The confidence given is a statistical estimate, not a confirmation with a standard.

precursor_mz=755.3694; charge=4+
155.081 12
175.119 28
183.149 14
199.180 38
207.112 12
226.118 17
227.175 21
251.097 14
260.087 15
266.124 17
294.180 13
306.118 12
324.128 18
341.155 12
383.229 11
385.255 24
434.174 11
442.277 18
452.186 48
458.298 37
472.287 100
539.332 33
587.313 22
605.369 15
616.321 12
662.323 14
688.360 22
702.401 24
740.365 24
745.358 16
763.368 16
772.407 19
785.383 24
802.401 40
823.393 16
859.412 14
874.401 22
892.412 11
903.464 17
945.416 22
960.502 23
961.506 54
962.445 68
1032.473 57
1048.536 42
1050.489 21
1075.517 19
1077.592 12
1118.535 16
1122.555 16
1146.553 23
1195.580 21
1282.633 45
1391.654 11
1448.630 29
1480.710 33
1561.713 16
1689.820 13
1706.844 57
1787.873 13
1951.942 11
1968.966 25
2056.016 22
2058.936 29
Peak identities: nothing assigned
What it could be: not identified
Observed mass: 3017.448 Da

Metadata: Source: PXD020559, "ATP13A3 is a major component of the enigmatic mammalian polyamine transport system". Organism: Cricetulus griseus. Conditions of this sample: strain: CHO cells; material: cells; extract: membrane fraction. Protease for the digest: trypsin. For these measurements the instrument was Q Exactive HF. Processing: isotope clusters collapsed and converted to charge 1; other peaks left as measured.